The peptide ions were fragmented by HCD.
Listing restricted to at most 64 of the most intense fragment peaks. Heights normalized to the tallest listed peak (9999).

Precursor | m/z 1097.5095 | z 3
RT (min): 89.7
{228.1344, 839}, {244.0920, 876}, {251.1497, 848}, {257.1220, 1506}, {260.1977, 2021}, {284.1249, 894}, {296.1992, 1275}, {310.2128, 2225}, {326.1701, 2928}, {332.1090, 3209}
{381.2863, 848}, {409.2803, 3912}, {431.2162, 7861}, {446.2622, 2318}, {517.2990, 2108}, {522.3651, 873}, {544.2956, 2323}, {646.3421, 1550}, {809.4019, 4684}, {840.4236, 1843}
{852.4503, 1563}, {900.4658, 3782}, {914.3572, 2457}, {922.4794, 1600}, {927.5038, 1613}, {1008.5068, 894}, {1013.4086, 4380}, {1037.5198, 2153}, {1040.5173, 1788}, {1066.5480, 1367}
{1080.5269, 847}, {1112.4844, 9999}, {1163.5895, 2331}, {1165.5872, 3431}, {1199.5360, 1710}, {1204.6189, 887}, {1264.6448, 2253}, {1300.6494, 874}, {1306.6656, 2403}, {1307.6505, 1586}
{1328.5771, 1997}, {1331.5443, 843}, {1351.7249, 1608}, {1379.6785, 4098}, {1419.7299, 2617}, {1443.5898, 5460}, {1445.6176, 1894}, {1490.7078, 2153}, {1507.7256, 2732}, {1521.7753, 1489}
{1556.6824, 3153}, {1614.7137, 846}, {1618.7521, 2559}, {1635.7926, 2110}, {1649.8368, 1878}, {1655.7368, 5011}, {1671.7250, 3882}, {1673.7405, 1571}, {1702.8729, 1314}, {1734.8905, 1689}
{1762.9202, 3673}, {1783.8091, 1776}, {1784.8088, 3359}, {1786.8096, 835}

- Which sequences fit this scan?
  (pyro)-QGTREEDDVVSEDLVQQDVQDLYEAGELK [0.99]

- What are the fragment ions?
  int(VQ) = 228.13; int(QD) = 244.09; y2 = 260.20; int(SED) = 332.11; y4 = 446.26; y5 = 517.30; y6 = 646.34; y7 = 809.40; b8 = 914.36; y8 = 922.48; b9 = 1013.41; y9 = 1037.52; b10 = 1112.48; y10 = 1165.59; b11 = 1199.54; y11 = 1264.64; b12 = 1328.58; y12 = 1379.68; b13 = 1443.59; y13-NH3 = 1490.71; y13 = 1507.73; b14 = 1556.68; y14-NH3 = 1618.75; y14 = 1635.79; b15 = 1655.74; b16 = 1783.81; b16 iso1 = 1784.81

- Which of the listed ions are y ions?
  y2, y4, y5, y6, y7, y8, y9, y10, y11, y12, y13 and y14.

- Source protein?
  Annexin A6 (ANXA6, P08133), residues 163 to 191.

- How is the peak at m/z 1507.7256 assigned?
  What appears at m/z 1507.7256 is y13, namely the last 13 residues (QDVQDLYEAGELK), charge 1+.

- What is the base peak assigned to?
  m/z: 1112.4844 | Ion: b10 | Description: the first 10 residues (QGTREEDDVV), charge 1+